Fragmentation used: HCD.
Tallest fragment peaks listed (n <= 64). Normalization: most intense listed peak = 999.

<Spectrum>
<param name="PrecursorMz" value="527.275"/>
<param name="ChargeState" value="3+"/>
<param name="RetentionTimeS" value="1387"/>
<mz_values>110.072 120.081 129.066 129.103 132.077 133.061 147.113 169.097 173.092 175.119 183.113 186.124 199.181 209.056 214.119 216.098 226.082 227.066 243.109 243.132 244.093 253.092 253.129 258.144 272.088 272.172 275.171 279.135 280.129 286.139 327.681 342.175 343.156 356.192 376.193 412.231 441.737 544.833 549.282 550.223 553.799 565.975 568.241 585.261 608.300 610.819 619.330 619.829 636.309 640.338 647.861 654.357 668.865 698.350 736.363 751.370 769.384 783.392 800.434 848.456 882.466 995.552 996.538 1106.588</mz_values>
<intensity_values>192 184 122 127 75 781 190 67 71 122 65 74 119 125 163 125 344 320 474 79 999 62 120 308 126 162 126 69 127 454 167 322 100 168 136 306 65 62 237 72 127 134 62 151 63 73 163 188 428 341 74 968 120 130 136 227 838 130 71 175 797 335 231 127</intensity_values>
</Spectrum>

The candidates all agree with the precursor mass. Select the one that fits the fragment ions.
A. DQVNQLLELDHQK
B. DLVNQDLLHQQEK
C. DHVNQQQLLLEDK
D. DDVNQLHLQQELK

A (DQVNQLLELDHQK).

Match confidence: 0.99
Annotation: 110.07 is imm(H) | 129.10 is y1-H2O | 147.11 is y1 | 186.12 is int(VN-CO) | 214.12 is int(VN) | 216.10 is a2 | 226.08 is b2-H2O | 227.07 is b2-NH3 | 243.11 is int(NQ) | 243.13 is int(LE) | 244.09 is b2 | 253.09 is int(DH) | 258.14 is y2-NH3 | 275.17 is y2 | 342.18 is int(QVN) | 356.19 is int(NQL) | 376.19 is y6-H2O 2+ | 412.23 is y3 | 441.74 is y7 2+ | 553.80 is y9-NH3 2+ | 568.24 is b5-NH3 | 585.26 is b5 | 610.82 is y10-NH3 2+ | 619.33 is y10 2+ | 619.83 is y10 2+ isotope | 640.34 is y5 | 668.87 is y11 2+ | 698.35 is b6 | 751.37 is y6-H2O | 769.38 is y6 | 882.47 is y7 | 995.55 is y8 | 1106.59 is y9-NH3